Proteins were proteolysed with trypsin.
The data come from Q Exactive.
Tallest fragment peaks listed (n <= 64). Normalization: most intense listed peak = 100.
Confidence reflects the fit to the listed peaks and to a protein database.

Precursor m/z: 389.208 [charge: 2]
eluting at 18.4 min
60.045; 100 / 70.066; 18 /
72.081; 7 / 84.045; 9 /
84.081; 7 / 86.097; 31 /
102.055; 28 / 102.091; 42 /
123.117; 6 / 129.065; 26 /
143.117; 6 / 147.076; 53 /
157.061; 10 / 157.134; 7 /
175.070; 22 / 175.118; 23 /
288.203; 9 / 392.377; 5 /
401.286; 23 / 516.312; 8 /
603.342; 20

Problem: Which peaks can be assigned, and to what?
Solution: 175.12 [y(1)]; 288.20 [y(2)]; 401.29 [y(3)]; 516.31 [y(4)]; 603.34 [y(5)]; 175.07 [b(2)]; 157.06 [b(2)-18]; 60.05 [a(1)]; 147.08 [a(2)]; 86.10 [imm. L/I]

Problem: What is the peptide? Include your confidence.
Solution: SSSDLLR
Confidence: near certain
Alternative assignments: -